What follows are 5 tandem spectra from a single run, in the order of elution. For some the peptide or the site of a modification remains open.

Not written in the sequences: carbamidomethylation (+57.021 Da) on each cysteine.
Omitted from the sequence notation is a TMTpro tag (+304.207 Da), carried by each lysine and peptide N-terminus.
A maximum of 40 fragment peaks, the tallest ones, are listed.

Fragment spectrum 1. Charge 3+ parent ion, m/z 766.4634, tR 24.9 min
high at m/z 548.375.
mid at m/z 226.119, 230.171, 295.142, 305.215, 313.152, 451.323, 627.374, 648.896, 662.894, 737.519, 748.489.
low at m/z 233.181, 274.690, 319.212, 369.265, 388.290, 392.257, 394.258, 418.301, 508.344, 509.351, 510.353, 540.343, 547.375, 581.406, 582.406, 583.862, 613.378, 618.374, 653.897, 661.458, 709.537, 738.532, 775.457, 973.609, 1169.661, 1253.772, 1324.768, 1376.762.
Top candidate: KPASSSSAPQSIPK
Probability correct: 99%
PTMs: only the fixed ones
Monoisotopic mass: 2296.3572 Da
Bond coverage: 9 of 13
Fragment matches:
- PQ internal, 226.119
- y2^2+, 274.690
- PQS-H2O internal, 295.142
- intact tag, 305.215
- PQS internal, 313.152
- b1^2+, 369.265
- y1, 451.323
- b5^2+, 540.343
- y2, 548.375
- b6^2+, 583.862
- b7-H2O^2+, 618.374
- b7^2+, 627.374
- b8-H2O^2+, 653.897
- y3, 661.458
- b8^2+, 662.894
- a1, 709.537
- b1, 737.519
- y4, 748.489
- b10^2+, 775.457
- y6, 973.609
- b8, 1324.768

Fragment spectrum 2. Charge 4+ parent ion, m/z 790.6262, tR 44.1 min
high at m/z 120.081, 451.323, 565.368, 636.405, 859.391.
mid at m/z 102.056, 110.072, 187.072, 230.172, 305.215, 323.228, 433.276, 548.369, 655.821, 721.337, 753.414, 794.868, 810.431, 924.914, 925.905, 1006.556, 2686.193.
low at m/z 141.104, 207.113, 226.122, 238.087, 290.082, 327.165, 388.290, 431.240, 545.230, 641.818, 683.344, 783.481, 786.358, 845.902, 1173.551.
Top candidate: FMDGSPYAHMFEMPAGESSFANK
Probability correct: 90%
PTMs: only the fixed ones
Monoisotopic mass: 3158.4797 Da
Bond coverage: 10 of 22
Fragment matches:
- Imm-E, 102.056
- Imm-H, 110.072
- Imm-F, 120.081
- GE internal, 187.072
- PAG internal, 226.122
- intact tag, 305.215
- y1, 451.323
- y2, 565.368
- y3, 636.405
- b9^2+, 655.821
- b10^2+, 721.337
- y4, 783.481
- b11^2+, 794.868
- b12^2+, 859.391
- b13^2+, 924.914
- b8, 1173.551

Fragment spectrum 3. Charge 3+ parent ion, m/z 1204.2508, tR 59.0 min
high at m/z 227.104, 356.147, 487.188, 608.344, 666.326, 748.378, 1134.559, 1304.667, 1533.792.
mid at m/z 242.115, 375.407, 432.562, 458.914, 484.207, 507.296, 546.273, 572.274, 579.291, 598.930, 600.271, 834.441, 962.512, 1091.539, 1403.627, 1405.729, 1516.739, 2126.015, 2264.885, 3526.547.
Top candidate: AMTPEQEETASLLSSVTQGMESAYVSPSGYR
Probability correct: 90%
PTMs: only the fixed ones
Monoisotopic mass: 3609.7139 Da
Bond coverage: 8 of 30
Fragment matches:
- PSG internal, 242.115
- PEQE internal, 484.207
- b2, 507.296
- y5, 579.291
- b3, 608.344
- y6, 666.326
- b5, 834.441
- b6, 962.512
- b7, 1091.539
- y13, 1403.627

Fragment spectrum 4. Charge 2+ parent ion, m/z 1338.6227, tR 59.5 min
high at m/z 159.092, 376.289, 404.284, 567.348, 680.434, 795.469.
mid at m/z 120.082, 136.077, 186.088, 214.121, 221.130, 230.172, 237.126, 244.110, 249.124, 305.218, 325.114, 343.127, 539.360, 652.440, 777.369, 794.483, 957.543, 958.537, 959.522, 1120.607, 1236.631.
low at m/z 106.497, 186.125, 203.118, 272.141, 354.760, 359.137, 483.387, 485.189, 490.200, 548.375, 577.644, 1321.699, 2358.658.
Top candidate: VYCNM(ox)ETGETCISANPASVPR
Probability correct: 60%
Fragment matches:
- Imm-Y, 136.077
- a1, 376.289
- b1, 404.284
- a2, 539.360
- b2, 567.348

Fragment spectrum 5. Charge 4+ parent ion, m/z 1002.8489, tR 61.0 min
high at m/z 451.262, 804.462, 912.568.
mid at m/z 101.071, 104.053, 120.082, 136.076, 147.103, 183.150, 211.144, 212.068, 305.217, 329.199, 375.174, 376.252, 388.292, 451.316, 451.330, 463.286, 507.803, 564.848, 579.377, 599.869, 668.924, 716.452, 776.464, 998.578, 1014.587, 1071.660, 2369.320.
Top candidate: ASPPFPLIANVQDLVQEVQTVLKPVHQK
Probability correct: 90%
PTMs: only the fixed ones
Monoisotopic mass: 4007.3393 Da
Bond coverage: 8 of 27
Fragment matches:
- Imm-Q, 101.071
- Imm-F, 120.082
- PL-CO internal, 183.150
- PL internal, 211.144
- intact tag, 305.217
- b1, 376.252
- y1, 451.316
- b2, 463.286
- y2, 579.377
- a5, 776.464
- b5, 804.462
- y5, 912.568
- precursor-NH3^4+, 998.578
- b7, 1014.587
- y13^2+, 1071.660

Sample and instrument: The sample comes from Mus musculus. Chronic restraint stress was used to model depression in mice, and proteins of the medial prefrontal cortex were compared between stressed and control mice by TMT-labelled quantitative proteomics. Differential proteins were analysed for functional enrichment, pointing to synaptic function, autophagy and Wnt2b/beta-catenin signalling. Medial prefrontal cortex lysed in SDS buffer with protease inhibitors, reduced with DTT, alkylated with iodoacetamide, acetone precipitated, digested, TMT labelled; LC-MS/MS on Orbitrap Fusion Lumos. The digesting enzyme was trypsin. What were the spectra measured on? Orbitrap Fusion Lumos.